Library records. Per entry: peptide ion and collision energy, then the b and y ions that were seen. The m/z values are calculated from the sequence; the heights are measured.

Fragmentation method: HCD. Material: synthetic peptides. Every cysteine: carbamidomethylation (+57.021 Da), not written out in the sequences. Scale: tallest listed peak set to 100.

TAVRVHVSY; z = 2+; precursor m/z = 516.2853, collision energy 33
173.092   9 b2
182.081   18 y1
269.113   34 y2
332.698   80 b6²⁺
368.182   2 y3
382.232   22 b7²⁺
425.748   39 b8²⁺
428.262   9 b4
430.243   1 y7²⁺
465.761   2 y8²⁺
505.241   2 y4
527.330   12 b5
664.389   100 b6
760.410   4 y6
763.457   17 b7
850.489   2 b8
859.478   9 y7
930.516   2 y8

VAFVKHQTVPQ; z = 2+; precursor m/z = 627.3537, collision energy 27
147.076   10 y1
171.113   2 b2
244.129   100 y2
318.181   3 b3
343.198   2 y3
417.250   2 b4
505.793   4 b9²⁺
542.301   4 y9²⁺
554.319   2 b10²⁺
577.819   2 y10²⁺
709.363   1 y6
810.462   2 b7
837.458   3 y7
911.510   6 b8
936.526   2 y8
1010.578   59 b9
1083.595   1 y9

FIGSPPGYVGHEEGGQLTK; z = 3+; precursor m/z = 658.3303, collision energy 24
261.160   15 b2
318.181   4 b3
405.213   5 b4
687.836   1 y13²⁺
732.389   1 y7
736.362   8 y14²⁺
784.889   97 y15²⁺
828.405   8 y16²⁺
856.916   100 y17²⁺
913.458   5 y18²⁺
913.939   3 b18²⁺
1055.512   3 y10
1154.580   2 y11
1471.718   2 y14

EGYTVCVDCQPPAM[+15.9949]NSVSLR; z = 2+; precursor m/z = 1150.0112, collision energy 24
175.119   6 y1
288.203   3 y2
350.135   2 b3
375.235   15 y3
451.182   3 b4
474.303   2 y4
550.251   5 b5
561.336   4 y5
675.378   6 y6
710.281   5 b6
809.350   5 b7
822.414   5 y7
875.389   4 y15²⁺
924.377   4 b8
924.924   2 y16²⁺
990.504   13 y9
1084.407   2 b9
1087.556   100 y10
1212.466   17 b10
1215.615   8 y11
1309.519   2 b11
1375.646   9 y12
1490.673   18 y13
1589.741   6 y14
1749.772   12 y15
1848.840   1 y16
1924.787   1 b17